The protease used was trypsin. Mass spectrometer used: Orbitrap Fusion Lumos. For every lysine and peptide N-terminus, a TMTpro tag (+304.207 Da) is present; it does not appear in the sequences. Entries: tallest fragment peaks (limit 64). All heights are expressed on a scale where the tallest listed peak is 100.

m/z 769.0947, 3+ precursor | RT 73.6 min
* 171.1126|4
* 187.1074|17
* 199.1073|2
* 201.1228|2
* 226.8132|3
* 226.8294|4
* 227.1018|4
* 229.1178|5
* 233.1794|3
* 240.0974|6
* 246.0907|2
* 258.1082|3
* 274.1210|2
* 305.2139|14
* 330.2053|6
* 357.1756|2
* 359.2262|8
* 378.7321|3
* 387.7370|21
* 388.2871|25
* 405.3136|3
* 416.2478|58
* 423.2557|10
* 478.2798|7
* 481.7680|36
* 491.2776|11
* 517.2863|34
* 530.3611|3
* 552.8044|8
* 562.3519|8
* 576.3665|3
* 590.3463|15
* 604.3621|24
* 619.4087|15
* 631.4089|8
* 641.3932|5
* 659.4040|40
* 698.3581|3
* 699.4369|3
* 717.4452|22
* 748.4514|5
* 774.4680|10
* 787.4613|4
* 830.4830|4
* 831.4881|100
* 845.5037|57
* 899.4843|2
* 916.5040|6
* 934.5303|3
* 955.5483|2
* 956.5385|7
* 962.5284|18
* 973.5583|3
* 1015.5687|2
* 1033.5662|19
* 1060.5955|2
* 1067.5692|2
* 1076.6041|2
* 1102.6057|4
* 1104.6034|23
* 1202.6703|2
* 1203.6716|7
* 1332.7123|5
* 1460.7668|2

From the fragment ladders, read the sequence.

Neutral mass 2304.262 Da (precursor m/z 769.0947, 3+).

Reading from the C-terminal end, the y series starts at water plus a proton (19.018):
y2 187.1074: +168.0896 = possibly A + P (order not shown)
y3 619.4087: +432.3013 = K(+304.21)
y4 748.4514: +129.0427 = E
y5 845.5037: +97.0523 = P
y6 973.5583: +128.0546 = Q
y7 1102.6057: +129.0474 = E
Delta mass, final y ion to intact peptide (MH+): 1202.66 = a gap of unknown composition

b series | from N-terminus | start H+ (1.007):
b? 491.2776: +490.2703 = possibly W, or A + D, or E + G, after taking off the terminal +304.21 (order not shown)
b? 604.3621: +113.0845 = L/I
b? 717.4452: +113.0831 = L/I
b? 774.4680: +57.0228 = G
b? 831.4881: +57.0201 = G
b? 962.5284: +131.0403 = M
b? 1033.5662: +71.0378 = A
b? 1104.6034: +71.0372 = A
b? 1203.6716: +99.0682 = V
b? 1332.7123: +129.0407 = E
b? 1460.7668: +128.0545 = Q

From these steps alone: [490.2703 Da]LLGGMAAVEQPEK[168.0896 Da]. Any L could be I.

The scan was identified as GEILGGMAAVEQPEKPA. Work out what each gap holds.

490.2703 = (tmtpro)-GE (calculated 490.271)
168.0896 = PA (calculated 168.090)
Calculated mass 2304.264 Da; observed 2304.262 Da.

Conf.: 99%
Peak assignments: 171.1126 -> int LG, 187.1074 -> y2, 199.1073 -> int PE-CO, 201.1228 -> int VE-CO, 227.1018 -> int PE, 229.1178 -> int VE, 240.0974 -> int EQ-H2O, 246.0907 -> int GGM, 258.1082 -> int EQ, 274.1210 -> int MAA, 305.2139 -> cleaved tag, 357.1756 -> int VEQ, 423.2557 -> y5 2+, 478.2798 -> y6-H2O 2+, 491.2776 -> b2, 530.3611 -> int KP, 562.3519 -> int EK, 576.3665 -> a3, 604.3621 -> b3, 619.4087 -> y3, 641.3932 -> int PEK-H2O, 659.4040 -> int PEK, 699.4369 -> b4-H2O, 717.4452 -> b4, 748.4514 -> y4, 774.4680 -> b5, 787.4613 -> int QPEK, 831.4881 -> b6, 845.5037 -> y5, 899.4843 -> y15-NH3 2+, 934.5303 -> a7, 955.5483 -> y6-H2O, 956.5385 -> y6-NH3, 962.5284 -> b7, 973.5583 -> y6, 1033.5662 -> b8, 1076.6041 -> a9, 1102.6057 -> y7, 1104.6034 -> b9, 1203.6716 -> b10, 1332.7123 -> b11, 1460.7668 -> b12